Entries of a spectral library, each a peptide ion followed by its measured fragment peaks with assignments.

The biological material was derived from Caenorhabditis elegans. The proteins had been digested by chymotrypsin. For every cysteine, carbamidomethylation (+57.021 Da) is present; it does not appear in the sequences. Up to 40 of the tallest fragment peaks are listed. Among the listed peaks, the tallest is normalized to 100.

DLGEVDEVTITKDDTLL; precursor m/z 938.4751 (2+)
m/z 187.072 intensidad 45 internal GE, m/z 187.144 intensidad 16, m/z 201.124 intensidad 100 a2, m/z 229.119 intensidad 67 b2, m/z 230.151 intensidad 25 internal TK,
m/z 244.129 intensidad 12 internal KD, m/z 245.077 intensidad 25 internal DE, m/z 245.186 intensidad 24 y2, m/z 261.159 intensidad 12, m/z 268.129 intensidad 11 b3-H2O,
m/z 286.140 intensidad 75 b3, m/z 300.156 intensidad 11 internal LGE, m/z 314.099 intensidad 11 internal DDT-H2O, m/z 332.108 intensidad 13 internal DDT, m/z 344.145 intensidad 27 internal EVD,
m/z 397.174 intensidad 13 b4-H2O, m/z 401.167 intensidad 17 internal GEVD, m/z 415.184 intensidad 54 b4, m/z 427.184 intensidad 33, m/z 445.195 intensidad 26 internal DEVT,
m/z 459.174 intensidad 11, m/z 460.204 intensidad 25 internal TKDD, m/z 469.230 intensidad 11, m/z 514.251 intensidad 15 b5, m/z 540.266 intensidad 13,
m/z 543.243 intensidad 14, m/z 561.253 intensidad 15, m/z 573.289 intensidad 28, m/z 656.328 intensidad 21, m/z 674.339 intensidad 47,
m/z 704.384 intensidad 26 y6, m/z 758.320 intensidad 14 b7, m/z 775.386 intensidad 14, m/z 787.421 intensidad 16 y7-H2O, m/z 805.433 intensidad 42 y7,
m/z 918.518 intensidad 15 y8, m/z 1019.568 intensidad 28 y9, m/z 1118.636 intensidad 14 y10, m/z 1362.704 intensidad 16 y12, m/z 1461.767 intensidad 12 y13
Estimated confidence: almost certain

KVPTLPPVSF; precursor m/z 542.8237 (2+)
m/z 120.081 intensidad 48 Imm-F, m/z 122.081 intensidad 9, m/z 129.102 intensidad 49, m/z 136.076 intensidad 13, m/z 159.092 intensidad 12,
m/z 166.086 intensidad 92 y1, m/z 181.097 intensidad 11 internal PT-H2O, m/z 197.129 intensidad 16 internal VP, m/z 199.108 intensidad 9 internal PT, m/z 201.123 intensidad 9,
m/z 207.113 intensidad 17, m/z 211.143 intensidad 9 b2-NH3, m/z 215.139 intensidad 9 internal TL, m/z 226.155 intensidad 10, m/z 228.170 intensidad 8 b2,
m/z 235.107 intensidad 9 y2-H2O, m/z 243.134 intensidad 13, m/z 253.118 intensidad 87 y2, m/z 266.188 intensidad 8, m/z 294.182 intensidad 42 internal PPV,
m/z 312.192 intensidad 45 internal PTL, m/z 313.260 intensidad 8, m/z 316.114 intensidad 13, m/z 318.708 intensidad 31 b6²⁺, m/z 381.213 intensidad 9 internal PPVS,
m/z 395.266 intensidad 17, m/z 449.240 intensidad 13 y4, m/z 511.360 intensidad 28 a5, m/z 521.347 intensidad 17 b5-H2O, m/z 528.283 intensidad 9 y5-H2O,
m/z 539.356 intensidad 70 b5, m/z 546.293 intensidad 100 y5, m/z 561.064 intensidad 8, m/z 605.371 intensidad 16 internal PTLPPV, m/z 636.408 intensidad 17 b6,
m/z 692.398 intensidad 10, m/z 699.452 intensidad 8, m/z 804.533 intensidad 9 a8, m/z 832.530 intensidad 25 b8, m/z 897.350 intensidad 18
Estimated confidence: almost certain